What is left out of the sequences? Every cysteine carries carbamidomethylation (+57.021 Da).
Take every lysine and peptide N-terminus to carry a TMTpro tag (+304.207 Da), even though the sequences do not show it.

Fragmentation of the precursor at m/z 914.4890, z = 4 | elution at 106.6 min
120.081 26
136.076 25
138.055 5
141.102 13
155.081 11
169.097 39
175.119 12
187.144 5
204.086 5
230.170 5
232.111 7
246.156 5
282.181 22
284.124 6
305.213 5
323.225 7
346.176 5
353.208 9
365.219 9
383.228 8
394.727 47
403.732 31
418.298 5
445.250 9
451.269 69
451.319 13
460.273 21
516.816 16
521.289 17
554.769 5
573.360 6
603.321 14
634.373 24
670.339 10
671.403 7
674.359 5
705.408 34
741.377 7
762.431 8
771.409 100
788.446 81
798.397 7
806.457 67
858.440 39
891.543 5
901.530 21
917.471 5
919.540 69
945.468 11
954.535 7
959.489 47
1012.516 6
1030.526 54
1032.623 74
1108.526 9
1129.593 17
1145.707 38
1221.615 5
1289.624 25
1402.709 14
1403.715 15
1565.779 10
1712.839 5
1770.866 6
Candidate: TDIATLLIPAITTADAGFYLCVATSPAGTAQAR
Probability correct: 0.99
Molecular formula: C156[13C]7H265N39[15N]2O51S
Protein: Basement membrane-specific heparan sulfate proteoglycan core protein (HSPG2, P98160)
Location: 2005-2037
Protein's organism: Homo sapiens
Residues whose order the peaks leave open: T1-D2, P9-G17, G28-T29, A30-Q31
Assigned peaks:
120.081 → imm(F)
136.076 → imm(Y)
141.102 → internal PA-CO
169.097 → internal PA
175.119 → y1
246.156 → y2
282.181 → internal IPA
305.213 → whole tag
383.228 → internal PAIT
445.250 → y4
521.289 → b2
603.321 → y6
634.373 → b3
674.359 → y7
705.408 → b4
771.409 → y8
788.446 → b5-H2O
806.457 → b5
858.440 → y9
891.543 → a6
901.530 → b6-H2O
919.540 → b6
959.489 → y10
1012.516 → y11-H2O
1030.526 → y11
1032.623 → b7
1129.593 → y12
1145.707 → b8
1289.624 → y13
1402.709 → y14
1403.715 → y14 iso1
1565.779 → y15
1712.839 → y16

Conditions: The sample was taken from Homo sapiens. Digestion protease: trypsin. Setup: Orbitrap Exploris 480, HCD.